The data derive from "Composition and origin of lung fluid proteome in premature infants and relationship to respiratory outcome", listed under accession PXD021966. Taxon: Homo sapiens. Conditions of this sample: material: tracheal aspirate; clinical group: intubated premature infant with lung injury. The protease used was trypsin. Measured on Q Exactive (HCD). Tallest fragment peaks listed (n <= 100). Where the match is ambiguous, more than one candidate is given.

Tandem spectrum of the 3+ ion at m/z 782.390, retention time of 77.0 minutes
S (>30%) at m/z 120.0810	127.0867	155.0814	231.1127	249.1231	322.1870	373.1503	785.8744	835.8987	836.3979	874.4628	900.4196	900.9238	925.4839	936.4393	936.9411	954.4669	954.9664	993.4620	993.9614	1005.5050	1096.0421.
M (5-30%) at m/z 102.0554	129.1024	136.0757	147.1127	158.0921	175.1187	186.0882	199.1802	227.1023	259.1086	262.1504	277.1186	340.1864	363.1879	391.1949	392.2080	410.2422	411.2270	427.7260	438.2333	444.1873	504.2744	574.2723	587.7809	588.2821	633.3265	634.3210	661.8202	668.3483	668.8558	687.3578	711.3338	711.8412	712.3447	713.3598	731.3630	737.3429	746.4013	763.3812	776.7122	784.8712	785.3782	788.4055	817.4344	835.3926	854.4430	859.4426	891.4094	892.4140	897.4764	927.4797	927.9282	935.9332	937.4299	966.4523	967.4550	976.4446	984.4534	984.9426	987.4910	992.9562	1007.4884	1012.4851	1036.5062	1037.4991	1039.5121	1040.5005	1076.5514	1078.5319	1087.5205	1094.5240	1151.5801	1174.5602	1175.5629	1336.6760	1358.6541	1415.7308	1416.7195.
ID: GPP[Oxidation]GLP[Oxidation]AHLDEELQATLHDFR
How sure: 0.60
Close rivals: GPP[Oxidation]GLPAH[Oxidation]LDEELQATLHDFR (prob. 0.10); other (prob. 0.30)
Neutral mass: 2344.148 Da
Ion assignments under the best match:
y1: 175.1187
y2: 322.1870
y4: 574.2723
y5: 687.3578
y6: 788.4055
y7: 859.4426
y12(2+): 737.3429
y16(2+): 954.4669
y18(2+): 1039.5121
y19(2+): 1096.0421
y20(3+): 763.3812
b2: 155.0814
b5: 438.2333
b10: 987.4910
b13: 1358.6541
b18(2+): 954.9664
b19(2+): 1012.4851
y1-NH3: 158.0921
y13-NH3(2+): 785.3782
y19-NH3(2+): 1087.5205
b9-H2O: 854.4430
b9-H2O(2+): 427.7260
a2: 127.0867
a5: 410.2422
precursor-NH3(3+): 776.7122
immonium E: 102.0554
immonium F: 120.0810
y13-NH3(2+) 13C: 785.8744